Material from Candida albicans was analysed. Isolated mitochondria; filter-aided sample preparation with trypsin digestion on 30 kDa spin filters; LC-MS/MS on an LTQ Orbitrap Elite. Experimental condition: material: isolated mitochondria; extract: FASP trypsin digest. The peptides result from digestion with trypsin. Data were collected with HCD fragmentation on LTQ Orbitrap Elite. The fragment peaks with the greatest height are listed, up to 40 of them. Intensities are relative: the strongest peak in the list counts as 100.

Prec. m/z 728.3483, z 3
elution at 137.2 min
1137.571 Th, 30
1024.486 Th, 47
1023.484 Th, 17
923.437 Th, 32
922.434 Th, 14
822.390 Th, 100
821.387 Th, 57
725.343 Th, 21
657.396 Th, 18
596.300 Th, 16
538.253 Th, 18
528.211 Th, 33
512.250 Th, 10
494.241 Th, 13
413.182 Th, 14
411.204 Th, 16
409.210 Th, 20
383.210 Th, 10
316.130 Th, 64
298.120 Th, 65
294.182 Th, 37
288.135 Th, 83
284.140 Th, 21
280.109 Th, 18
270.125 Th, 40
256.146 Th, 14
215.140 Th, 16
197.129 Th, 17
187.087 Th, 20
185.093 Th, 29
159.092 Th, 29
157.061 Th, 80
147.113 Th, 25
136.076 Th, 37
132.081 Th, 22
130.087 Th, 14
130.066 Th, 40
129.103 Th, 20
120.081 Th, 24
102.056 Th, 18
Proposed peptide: NANEFADLYELDMPVSNIK 60% or TLTEASC[Carbamidomethyl]RNC[Carbamidomethyl]QPDLIEFK via the M+1 peak 10%
Measured neutral mass: 2182.023 Da
Peak identities (top candidate): {"imm(E)": 102.056, "imm(F)": 120.081, "y1-H2O": 129.103, "y1-NH3": 130.087, "imm(Y)": 136.076, "y1": 147.113, "y6": 657.396}